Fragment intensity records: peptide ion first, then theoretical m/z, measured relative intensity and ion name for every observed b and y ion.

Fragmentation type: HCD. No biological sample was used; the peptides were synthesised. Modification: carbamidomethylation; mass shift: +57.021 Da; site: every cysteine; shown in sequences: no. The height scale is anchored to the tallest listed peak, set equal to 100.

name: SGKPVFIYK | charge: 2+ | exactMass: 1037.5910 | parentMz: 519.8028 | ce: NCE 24
|peak|m/z|相対強度|帰属|
|---|---|---|---|
|1|145.061|1|b2|
|2|147.113|10|y1|
|3|273.156|17|b3|
|4|310.176|12|y2|
|5|383.729|2|y6(2+)|
|6|423.260|2|y3|
|7|447.776|16|y7(2+)|
|8|469.277|2|b5|
|9|476.287|4|y8(2+)|
|10|570.329|3|y4|
|11|616.345|4|b6|
|12|669.397|2|y5|
|13|729.429|12|b7|
|14|766.450|100|y6|
|15|892.493|7|b8|
|16|894.545|1|y7|
END

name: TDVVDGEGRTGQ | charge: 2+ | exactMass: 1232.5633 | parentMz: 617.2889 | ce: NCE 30
|peak|m/z|相対強度|帰属|
|---|---|---|---|
|1|147.076|3|y1|
|2|217.082|44|b2|
|3|305.146|2|y3|
|4|316.150|68|b3|
|5|415.219|6|b4|
|6|459.717|3|y9(2+)|
|7|518.268|22|y5|
|8|530.246|3|b5|
|9|647.311|7|y6|
|10|704.332|53|y7|
|11|819.359|100|y8|
|12|918.428|63|y9|
|13|929.432|4|b9|
|14|1017.496|11|y10|
END

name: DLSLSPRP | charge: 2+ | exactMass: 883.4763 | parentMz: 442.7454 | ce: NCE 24
|peak|m/z|相対強度|帰属|
|---|---|---|---|
|1|116.071|2|y1|
|2|229.118|30|b2|
|3|316.150|13|b3|
|4|328.690|2|y6(2+)|
|5|369.224|17|y3|
|6|429.234|1|b4|
|7|456.257|46|y4|
|8|516.266|2|b5|
|9|569.341|28|y5|
|10|656.373|100|y6|
END

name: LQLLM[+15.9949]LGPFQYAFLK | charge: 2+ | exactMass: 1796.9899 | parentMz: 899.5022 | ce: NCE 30
|peak|m/z|相対強度|帰属|
|---|---|---|---|
|1|147.113|13|y1|
|2|242.150|100|b2|
|3|260.197|12|y2|
|4|355.234|56|b3|
|5|407.265|11|y3|
|6|468.318|8|b4|
|7|478.302|11|y4|
|8|615.353|10|b5|
|9|641.366|12|y5|
|10|665.847|2|y11(2+)|
|11|728.438|3|b6|
|12|769.424|9|y6|
|13|1013.545|30|y8|
|14|1070.567|62|y9|
|15|1183.651|28|y10|
|16|1330.686|14|y11|
|17|1443.771|10|y12|
END

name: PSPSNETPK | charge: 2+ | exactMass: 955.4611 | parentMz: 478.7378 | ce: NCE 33
|peak|m/z|相対強度|帰属|
|---|---|---|---|
|1|147.113|12|y1|
|2|185.092|56|b2|
|3|244.166|42|y2|
|4|345.213|16|y3|
|5|369.177|1|b4|
|6|386.695|66|y7(2+)|
|7|430.211|5|y8(2+)|
|8|474.256|4|y4|
|9|483.220|2|b5|
|10|588.299|13|y5|
|11|612.262|2|b6|
|12|675.331|44|y6|
|13|713.310|1|b7|
|14|772.384|100|y7|
|15|859.416|40|y8|
END

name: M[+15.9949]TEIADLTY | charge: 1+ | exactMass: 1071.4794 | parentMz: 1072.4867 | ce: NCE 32
|peak|m/z|相対強度|帰属|
|---|---|---|---|
|1|182.081|1|y1|
|2|249.090|100|b2|
|3|283.129|7|y2|
|4|378.133|74|b3|
|5|491.217|26|b4|
|6|562.254|6|b5|
|7|677.281|13|b6|
|8|790.365|1|b7|
END

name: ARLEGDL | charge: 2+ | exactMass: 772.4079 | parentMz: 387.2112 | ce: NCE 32
|peak|m/z|相対強度|帰属|
|---|---|---|---|
|1|132.102|41|y1|
|2|228.146|13|b2|
|3|247.129|6|y2|
|4|341.230|5|b3|
|5|470.272|23|b4|
|6|527.294|23|b5|
|7|642.321|100|b6|
END

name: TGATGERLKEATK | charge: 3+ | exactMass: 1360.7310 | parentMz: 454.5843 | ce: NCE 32
|peak|m/z|相対強度|帰属|
|---|---|---|---|
|1|147.113|9|y1|
|2|159.076|31|b2|
|3|230.114|6|b3|
|4|248.160|8|y2|
|5|319.198|7|y3|
|6|423.264|2|y7(2+)|
|7|448.240|4|y4|
|8|487.785|1|y8(2+)|
|9|516.296|18|y9(2+)|
|10|566.820|49|y10(2+)|
|11|576.335|1|y5|
|12|602.338|55|y11(2+)|
|13|630.849|100|y12(2+)|
|14|1031.584|1|y9|
|15|1114.585|2|b11|
END

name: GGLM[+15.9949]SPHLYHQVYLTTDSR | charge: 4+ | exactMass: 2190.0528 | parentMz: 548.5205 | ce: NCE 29
|peak|m/z|相対強度|帰属|
|---|---|---|---|
|1|115.050|11|b2|
|2|175.119|11|y1|
|3|228.134|18|b3|
|4|239.616|8|y4(2+)|
|5|262.151|82|y2|
|6|290.140|12|y5(2+)|
|7|375.170|7|b4|
|8|377.178|21|y3|
|9|413.198|15|b11(3+)|
|10|446.220|8|b12(3+)|
|11|478.226|44|y4|
|12|500.575|10|b13(3+)|
|13|541.777|8|y9(2+)|
|14|555.263|40|b10(2+)|
|15|577.293|8|y14(3+)|
|16|579.273|100|y5|
|17|606.304|11|y15(3+)|
|18|619.293|42|b11(2+)|
|19|655.316|41|y16(3+)|
|20|668.827|41|b12(2+)|
|21|692.357|56|y6|
|22|693.011|19|y17(3+)|
|23|712.018|5|y18(3+)|
|24|750.359|47|b13(2+)|
|25|806.901|14|b14(2+)|
|26|855.421|62|y7|
|27|857.424|10|b15(2+)|
|28|865.436|11|y14(2+)|
|29|908.952|5|y15(2+)|
|30|954.489|12|y8|
END